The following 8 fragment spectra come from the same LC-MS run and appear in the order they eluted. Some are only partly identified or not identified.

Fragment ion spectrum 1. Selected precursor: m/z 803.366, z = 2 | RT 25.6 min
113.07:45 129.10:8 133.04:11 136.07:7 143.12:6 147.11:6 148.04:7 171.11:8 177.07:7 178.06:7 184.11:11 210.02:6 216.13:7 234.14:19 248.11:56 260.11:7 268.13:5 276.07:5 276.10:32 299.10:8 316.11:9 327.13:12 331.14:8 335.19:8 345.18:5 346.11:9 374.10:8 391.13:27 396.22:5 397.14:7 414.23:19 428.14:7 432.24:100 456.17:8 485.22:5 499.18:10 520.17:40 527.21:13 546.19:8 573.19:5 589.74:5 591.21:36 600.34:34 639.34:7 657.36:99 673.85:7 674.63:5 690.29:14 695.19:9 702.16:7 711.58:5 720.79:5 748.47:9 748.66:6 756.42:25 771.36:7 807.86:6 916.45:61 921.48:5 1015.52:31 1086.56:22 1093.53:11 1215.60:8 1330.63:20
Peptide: [Carbamidomethyl]-M[Oxidation]ADEAVC[Carbamidomethyl]VGPAPTSK
Est. probability: 70%
Close rivals: n/a
Ions assigned: 129.10 y1-H2O, 133.04 imm(C(cam)), 143.12 internal-AV-CO, 147.11 y1, 171.11 internal-AV, 177.07 a1, 216.13 y2-H2O, 234.14 y2, 248.11 a2, 260.11 internal-VC[Carbamidomethyl], 276.10 b2, 316.11 internal-ADE, 327.13 b3-CH4SO, 331.14 internal-AVC[Carbamidomethyl], 335.19 y3, 391.13 b3, 414.23 y4-H2O, 432.24 y4, 456.17 b4-CH4SO, 520.17 b4, 527.21 b5-CH4SO, 591.21 b5, 600.34 y6, 639.34 y7-H2O, 657.36 y7, 756.42 y8, 916.45 y9, 1015.52 y10, 1086.56 y11, 1215.60 y12, 1330.63 y13

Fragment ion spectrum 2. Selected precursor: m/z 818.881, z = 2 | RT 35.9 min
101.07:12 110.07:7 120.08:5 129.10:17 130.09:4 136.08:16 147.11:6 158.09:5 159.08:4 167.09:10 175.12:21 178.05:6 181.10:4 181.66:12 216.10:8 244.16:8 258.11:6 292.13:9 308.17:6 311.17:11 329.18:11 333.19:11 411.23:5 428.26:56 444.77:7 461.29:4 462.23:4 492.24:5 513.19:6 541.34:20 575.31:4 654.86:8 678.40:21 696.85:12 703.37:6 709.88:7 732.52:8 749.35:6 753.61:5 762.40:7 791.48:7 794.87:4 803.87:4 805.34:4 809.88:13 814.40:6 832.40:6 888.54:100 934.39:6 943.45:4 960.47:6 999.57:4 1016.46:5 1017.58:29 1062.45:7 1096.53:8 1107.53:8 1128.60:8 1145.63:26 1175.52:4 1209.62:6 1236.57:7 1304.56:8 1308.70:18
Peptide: [Formyl]-SEREFQEQLESAR
Est. probability: 60%
Close rivals: S[Formyl]EREFQEQLESAR (25%)
Ions assigned, assuming the first: 101.07 imm(Q), 120.08 imm(F), 158.09 y1-NH3, 175.12 y1, 333.19 y3, 462.23 y4, 513.19 b4-NH3, 575.31 y5, 696.85 y11²⁺, 703.37 y6, 805.34 b6, 809.88 prec-H2O²⁺, 814.40 y7-H2O, 832.40 y7, 934.39 b7, 943.45 y8-NH3, 960.47 y8, 1062.45 b8, 1107.53 y9, 1175.52 b9, 1236.57 y10, 1304.56 b10

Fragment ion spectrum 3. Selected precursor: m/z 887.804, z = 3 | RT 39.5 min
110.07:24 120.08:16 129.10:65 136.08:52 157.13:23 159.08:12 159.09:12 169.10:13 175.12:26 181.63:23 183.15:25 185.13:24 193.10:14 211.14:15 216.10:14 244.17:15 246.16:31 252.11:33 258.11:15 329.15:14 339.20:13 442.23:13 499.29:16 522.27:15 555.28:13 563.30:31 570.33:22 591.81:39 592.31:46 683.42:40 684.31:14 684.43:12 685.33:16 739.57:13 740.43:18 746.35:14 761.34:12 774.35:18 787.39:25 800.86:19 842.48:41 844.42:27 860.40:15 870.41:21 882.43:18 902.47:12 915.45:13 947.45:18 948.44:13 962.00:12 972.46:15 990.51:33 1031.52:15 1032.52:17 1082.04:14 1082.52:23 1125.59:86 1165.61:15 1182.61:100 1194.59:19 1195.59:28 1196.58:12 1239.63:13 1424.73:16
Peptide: IAAGEKIPLSQEEIPLQGH[Carbamidomethyl]AFEAR
Est. probability: 55%
Close rivals: IAAGEKIPLSQEE[Carbamidomethyl]IPLQGHAFEAR (10%)
Ions assigned, assuming the first: 110.07 imm(H), 120.08 imm(F), 157.13 a2, 175.12 y1, 185.13 b2, 246.16 y2, 258.11 internal-AGE, 329.15 internal-AAGE, 339.20 internal-PLQ, 442.23 b5, 522.27 y4, 555.28 internal-PLSQE, 570.33 b6, 591.81 y10²⁺, 592.31 y10²⁺ isotope, 683.42 b7, 787.39 y6, 844.42 y7, 972.46 y8, 1182.61 y10, 1424.73 y12

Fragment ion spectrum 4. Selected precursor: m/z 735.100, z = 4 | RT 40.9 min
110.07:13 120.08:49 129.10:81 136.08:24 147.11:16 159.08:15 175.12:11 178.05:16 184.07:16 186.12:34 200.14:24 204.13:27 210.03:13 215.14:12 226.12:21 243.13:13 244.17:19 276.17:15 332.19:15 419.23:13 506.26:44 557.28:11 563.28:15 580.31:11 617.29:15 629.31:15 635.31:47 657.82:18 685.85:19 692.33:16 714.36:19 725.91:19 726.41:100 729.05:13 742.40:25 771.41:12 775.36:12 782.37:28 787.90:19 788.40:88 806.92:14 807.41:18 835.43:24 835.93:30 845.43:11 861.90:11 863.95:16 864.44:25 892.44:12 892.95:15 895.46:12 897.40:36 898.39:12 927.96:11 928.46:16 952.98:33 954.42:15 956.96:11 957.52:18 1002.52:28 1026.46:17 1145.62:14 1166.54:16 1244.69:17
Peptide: LEKEIETYHNLLEGGQE[Carbamidomethyl]DFESSGAGK
Est. probability: 20%
Close rivals: LEKEIETYH[Carbamidomethyl]NLLEGGQEDFESSGAGK (20%); LEKEIETYHNLLEGGQED[Carbamidomethyl]FESSGAGK (15%); LEK[Carbamidomethyl]EIETYHNLLEGGQEDFESSGAGK (5%)
Ions assigned, assuming the first: 110.07 imm(H), 120.08 imm(F), 129.10 y1-H2O, 136.08 imm(Y), 147.11 y1, 186.12 y2-H2O, 204.13 y2, 215.14 a2, 243.13 b2, 332.19 y4, 419.23 y5, 506.26 y6, 557.28 b14³⁺, 563.28 b9-H2O²⁺, 617.29 y7-H2O, 629.31 b10²⁺, 635.31 y7, 685.85 b11²⁺, 742.40 b6, 782.37 y8, 806.92 b13²⁺, 835.43 b14²⁺, 835.93 b14²⁺ isotope, 863.95 b15²⁺, 897.40 y9, 927.96 b16²⁺, 928.46 b16²⁺ isotope

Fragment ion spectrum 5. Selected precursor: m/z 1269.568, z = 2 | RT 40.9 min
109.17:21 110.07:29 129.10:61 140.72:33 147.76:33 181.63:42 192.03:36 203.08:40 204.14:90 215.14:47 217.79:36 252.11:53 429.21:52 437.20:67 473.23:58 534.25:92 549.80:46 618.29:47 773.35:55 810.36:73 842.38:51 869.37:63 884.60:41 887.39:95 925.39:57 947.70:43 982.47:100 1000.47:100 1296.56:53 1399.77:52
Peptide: EIETYHNLLEGGQEDFESS[Formyl]GAGK
Est. probability: 20%
Close rivals: EIETYHNLLEGGQEDFES[Formyl]SGAGK (15%)
Ions assigned, assuming the first: 110.07 imm(H), 129.10 y1-H2O, 204.14 y2, 215.14 a2, 252.11 internal-HN, 429.21 y5-H2O, 473.23 b4, 534.25 y6, 773.35 b6, 810.36 y8, 869.37 b7-H2O, 887.39 b7, 925.39 y9, 982.47 b8-H2O, 1000.47 b8, 1296.56 y13

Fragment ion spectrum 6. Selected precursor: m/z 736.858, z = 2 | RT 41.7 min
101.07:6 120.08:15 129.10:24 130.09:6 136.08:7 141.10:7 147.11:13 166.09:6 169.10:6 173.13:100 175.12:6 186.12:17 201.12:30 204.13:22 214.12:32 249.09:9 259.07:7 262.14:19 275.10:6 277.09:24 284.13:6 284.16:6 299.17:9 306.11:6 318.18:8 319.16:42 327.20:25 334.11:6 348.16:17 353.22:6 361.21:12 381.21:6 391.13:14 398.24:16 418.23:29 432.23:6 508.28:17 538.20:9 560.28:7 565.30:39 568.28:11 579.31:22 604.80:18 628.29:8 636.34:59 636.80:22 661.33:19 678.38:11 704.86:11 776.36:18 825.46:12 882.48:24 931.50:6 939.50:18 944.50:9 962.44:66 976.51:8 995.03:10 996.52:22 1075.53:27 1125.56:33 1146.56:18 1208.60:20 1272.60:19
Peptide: TVM[Oxidation]E[Carbamidomethyl]NFVAFVDK
Est. probability: 60%
Close rivals: TVM[Oxidation]ENFVAFVD[Carbamidomethyl]K (15%)
Ions assigned, assuming the first: 120.08 imm(F), 129.10 y1-H2O, 130.09 y1-NH3, 147.11 y1, 173.13 a2, 201.12 b2, 262.14 y2, 284.16 b3-CH4SO, 318.18 internal-FVA, 348.16 b3, 361.21 y3, 432.23 internal-NFVA, 508.28 y4, 579.31 y5, 604.80 y10-CH4SO²⁺, 628.29 y10-NH3²⁺, 636.80 y10²⁺, 678.38 y6, 704.86 prec-CH4SO²⁺, 825.46 y7, 939.50 y8, 1125.56 y9, 1208.60 y10-CH4SO, 1272.60 y10

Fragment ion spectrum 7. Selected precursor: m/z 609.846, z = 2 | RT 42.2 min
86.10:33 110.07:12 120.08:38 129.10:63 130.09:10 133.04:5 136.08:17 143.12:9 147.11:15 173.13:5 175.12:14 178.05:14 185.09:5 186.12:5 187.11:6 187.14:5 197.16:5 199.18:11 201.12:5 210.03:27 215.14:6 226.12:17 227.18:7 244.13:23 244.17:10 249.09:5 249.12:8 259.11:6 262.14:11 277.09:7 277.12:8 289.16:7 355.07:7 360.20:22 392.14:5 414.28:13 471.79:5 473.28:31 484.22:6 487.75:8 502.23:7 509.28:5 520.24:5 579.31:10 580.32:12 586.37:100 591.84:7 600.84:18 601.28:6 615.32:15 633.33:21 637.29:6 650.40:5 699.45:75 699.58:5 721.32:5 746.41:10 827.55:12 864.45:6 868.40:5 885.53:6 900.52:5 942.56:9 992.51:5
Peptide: [Formyl]-TFDKILIANR
Est. probability: 85%
Close rivals: n/a
Ions assigned: 86.10 imm(L/I), 120.08 imm(F), 175.12 y1, 199.18 internal-IL-CO, 227.18 internal-IL, 244.13 internal-DK, 249.12 a2, 259.11 b2-H2O, 277.12 b2, 289.16 y2, 360.20 y3, 414.28 y7²⁺, 471.79 y8²⁺, 473.28 y4, 502.23 b4-H2O, 520.24 b4, 586.37 y5, 600.84 prec-H2O²⁺, 615.32 b5-H2O, 633.33 b5, 699.45 y6, 746.41 b6, 827.55 y7

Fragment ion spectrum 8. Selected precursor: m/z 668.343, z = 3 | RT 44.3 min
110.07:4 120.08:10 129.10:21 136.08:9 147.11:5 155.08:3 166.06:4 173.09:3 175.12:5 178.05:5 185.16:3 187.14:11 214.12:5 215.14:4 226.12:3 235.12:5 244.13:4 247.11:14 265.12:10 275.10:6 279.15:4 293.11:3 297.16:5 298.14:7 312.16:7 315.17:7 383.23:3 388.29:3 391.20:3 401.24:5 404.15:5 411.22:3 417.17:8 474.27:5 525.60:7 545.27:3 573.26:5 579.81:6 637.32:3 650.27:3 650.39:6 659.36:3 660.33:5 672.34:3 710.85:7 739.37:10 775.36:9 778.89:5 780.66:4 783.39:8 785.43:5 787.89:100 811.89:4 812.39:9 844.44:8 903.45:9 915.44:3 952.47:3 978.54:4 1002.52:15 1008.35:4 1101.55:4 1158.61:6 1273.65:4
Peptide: VNTIPGFDGVVKDADEAVR as its M+1 isotope
Est. probability: 85%
Close rivals: n/a
Ions assigned: 120.08 imm(F), 155.08 internal-PG, 175.12 y1, 187.14 internal-TI-CO, 214.12 b2, 215.14 internal-TI, 244.13 internal-KD, 297.16 b3-H2O, 298.14 b3-NH3, 315.17 b3, 411.22 b4-NH3, 417.17 internal-PGFD, 474.27 y4, 573.26 internal-PGFDGV, 579.81 y11²⁺, 637.32 y12²⁺, 660.33 y6, 710.85 y13²⁺, 739.37 y14²⁺, 775.36 y7, 778.89 y15-H2O²⁺, 787.89 y15²⁺, 844.44 y16²⁺, 903.45 y8, 1002.52 y9, 1158.61 y11, 1273.65 y12

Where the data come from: Organism(s): Mus musculus. Sample details: material: keratinocytes; genotype: Cre-inducible TurboID-MAP3K1 transgenic. Protein cleavage by trypsin. Data were collected with HCD fragmentation on Orbitrap Eclipse.